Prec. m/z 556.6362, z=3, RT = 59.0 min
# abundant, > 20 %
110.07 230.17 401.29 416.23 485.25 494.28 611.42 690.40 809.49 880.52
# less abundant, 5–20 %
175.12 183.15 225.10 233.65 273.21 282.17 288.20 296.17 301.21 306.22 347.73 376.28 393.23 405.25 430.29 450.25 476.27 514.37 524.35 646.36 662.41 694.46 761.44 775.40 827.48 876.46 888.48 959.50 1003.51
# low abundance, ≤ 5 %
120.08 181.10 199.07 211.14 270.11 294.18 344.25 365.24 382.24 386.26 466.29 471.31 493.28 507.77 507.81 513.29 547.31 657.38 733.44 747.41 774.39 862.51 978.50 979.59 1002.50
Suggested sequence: [TMT6plex]-YTPVADT[Phospho]PILIR
Probability: 0.99
Mods: a TMT 6/10/11-plex tag on the N-terminus and phosphorylation on T7; Calculated monoisotopic mass: 1666.8898 Da; Share of listed intensity explained: 60%; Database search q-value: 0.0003; Species: Mus musculus
Fragment annotation: 175.12 (y1), 288.20 (y2), 401.29 (y3), 514.37 (y4), 611.42 (y5), 306.22 (y5++), 978.50 (y8), 393.23 (b1), 494.28 (b2), 690.40 (b4), 761.44 (b5), 876.46 (b6), 694.46 (y6-H3PO4), 347.73 (y6-H3PO4++), 809.49 (y7-H3PO4), 405.25 (y7-H3PO4++), 880.52 (y8-H3PO4), 979.59 (y9-H3PO4), 476.27 (b2-H2O), 959.50 (b7-H3PO4), 365.24 (a1), 466.29 (a2), 662.41 (a4), 733.44 (a5), 183.15 (PI-CO internal), 211.14 (PI internal), 230.17 (cleaved tag)

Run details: The analysed material came from Mus musculus. Recorded for this sample: strain: C57BL/6J; material: quadriceps muscle; extract: TiO2 phosphopeptide enrichment (acetyl-lysine flow-through); sex: female; mixed groups: young, aged, aged + Corylin, pooled reference. Protease: trypsin. Spectra were acquired on Orbitrap Fusion Lumos.